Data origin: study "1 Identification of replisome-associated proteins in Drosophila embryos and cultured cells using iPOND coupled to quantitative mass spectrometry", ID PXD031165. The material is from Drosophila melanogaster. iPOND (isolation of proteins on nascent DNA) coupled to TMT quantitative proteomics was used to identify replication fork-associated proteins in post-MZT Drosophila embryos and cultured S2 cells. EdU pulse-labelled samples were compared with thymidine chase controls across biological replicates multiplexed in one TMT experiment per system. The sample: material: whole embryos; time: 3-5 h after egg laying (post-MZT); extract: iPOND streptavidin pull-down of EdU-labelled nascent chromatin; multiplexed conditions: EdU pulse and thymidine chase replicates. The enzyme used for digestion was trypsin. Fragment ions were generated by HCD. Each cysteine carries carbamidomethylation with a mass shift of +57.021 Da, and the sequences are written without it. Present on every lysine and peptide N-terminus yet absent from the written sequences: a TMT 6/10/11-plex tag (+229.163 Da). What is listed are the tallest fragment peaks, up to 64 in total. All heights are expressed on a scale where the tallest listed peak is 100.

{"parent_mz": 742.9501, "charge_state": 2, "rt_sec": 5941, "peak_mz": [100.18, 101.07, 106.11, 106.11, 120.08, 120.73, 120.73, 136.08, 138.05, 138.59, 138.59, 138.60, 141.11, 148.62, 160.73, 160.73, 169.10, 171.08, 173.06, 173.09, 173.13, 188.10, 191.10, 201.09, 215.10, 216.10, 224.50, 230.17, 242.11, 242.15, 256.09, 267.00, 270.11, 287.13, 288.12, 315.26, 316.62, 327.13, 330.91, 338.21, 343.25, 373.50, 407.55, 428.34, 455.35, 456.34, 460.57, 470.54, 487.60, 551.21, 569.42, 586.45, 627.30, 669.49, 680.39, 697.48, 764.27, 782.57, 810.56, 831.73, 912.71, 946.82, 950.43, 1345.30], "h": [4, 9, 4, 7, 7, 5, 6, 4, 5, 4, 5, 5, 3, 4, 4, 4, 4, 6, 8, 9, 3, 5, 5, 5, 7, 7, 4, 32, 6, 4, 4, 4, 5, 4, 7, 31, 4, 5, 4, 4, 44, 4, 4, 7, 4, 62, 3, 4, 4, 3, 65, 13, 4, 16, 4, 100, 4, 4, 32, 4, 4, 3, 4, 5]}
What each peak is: y2 at 191.10, b1 at 343.25, b2 at 456.34, b3 at 569.42, b4 at 697.48, b5 at 810.56, y2-H2O at 173.09, y3-H2O at 287.13, y3-NH3 at 288.12, a1 at 315.26, a2 at 428.34, a4 at 669.49, a5 at 782.57, int(DG) at 173.06, int(NT-CO) at 188.10, int(VD) at 215.10, int(NT) at 216.10, int(LQ) at 242.15, imm. Q at 101.07, cleaved tag at 230.17
Plausible peptides: {"IILQIVVDGNTA": 0.99}
Monoisotopic mass: 1483.8813 Da | Measured neutral mass: 1483.886 Da | Order not fixed by the main ion series: V6-N10, T11-A12